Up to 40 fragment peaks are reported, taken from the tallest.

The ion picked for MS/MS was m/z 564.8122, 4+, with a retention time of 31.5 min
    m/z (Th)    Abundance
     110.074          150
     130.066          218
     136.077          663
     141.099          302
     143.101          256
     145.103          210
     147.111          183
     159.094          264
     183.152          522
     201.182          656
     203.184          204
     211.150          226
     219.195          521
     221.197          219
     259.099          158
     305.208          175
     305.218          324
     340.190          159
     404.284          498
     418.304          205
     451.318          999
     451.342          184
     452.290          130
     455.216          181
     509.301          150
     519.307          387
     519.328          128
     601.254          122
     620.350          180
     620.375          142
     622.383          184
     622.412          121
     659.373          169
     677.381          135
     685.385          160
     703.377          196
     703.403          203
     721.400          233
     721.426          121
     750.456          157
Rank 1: [iTRAQ8plex]-VDTTVPIEDTMGELK[iTRAQ8plex]
Conf.: probable, 90%
Modified residues: an iTRAQ 8-plex tag on the N-terminus and an iTRAQ 8-plex tag on K15; Molecular formula: C84[13C]14H166N22[15N]2O33S; Mass error: +0.7 ppm; Explained intensity: 26%; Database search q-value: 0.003; Measured neutral mass: 2255.220 Da; Order not shown by the fragments: V5-M11, G12-L14
Fragment ions: b1 404.284; y1 451.318; b2 519.307; b3 620.350; b4-H2O 703.403; b4 721.400; y4 750.456

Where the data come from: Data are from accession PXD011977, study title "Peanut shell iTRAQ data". Biological source: Arachis hypogaea. Sample details: run type: fraction series; material: shell; extract: high-pH reversed-phase peptide fraction; itraq channels: mixed treatment conditions. Cleaved with trypsin. Spectrometer: TripleTOF 5600.